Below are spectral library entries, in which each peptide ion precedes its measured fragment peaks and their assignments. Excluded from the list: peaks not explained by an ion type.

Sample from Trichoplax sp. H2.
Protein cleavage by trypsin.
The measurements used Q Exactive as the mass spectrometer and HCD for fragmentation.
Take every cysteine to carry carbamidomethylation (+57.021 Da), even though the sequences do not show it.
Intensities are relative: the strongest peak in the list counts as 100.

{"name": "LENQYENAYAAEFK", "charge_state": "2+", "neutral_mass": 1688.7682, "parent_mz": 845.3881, "peaks": [[120.081,12,"imm(F)"],[129.102,76,"y1-H2O"],[130.086,25,"y1-NH3"],[136.075,43,"imm(Y)"],[147.112,51,"y1"],[215.139,75,"a2"],[243.108,75,"internal NQ"],[243.133,100,"b2"],[294.180,62,"y2"],[357.176,14,"b3"],[405.213,17,"y3-H2O"],[423.222,17,"y3"],[485.233,13,"b4"],[494.260,53,"y4"],[565.297,51,"y5"],[728.362,58,"y6"],[799.404,15,"y7"],[913.447,15,"y8"],[1042.487,25,"y9"],[1205.550,50,"y10"]]}
Estimated confidence: 99%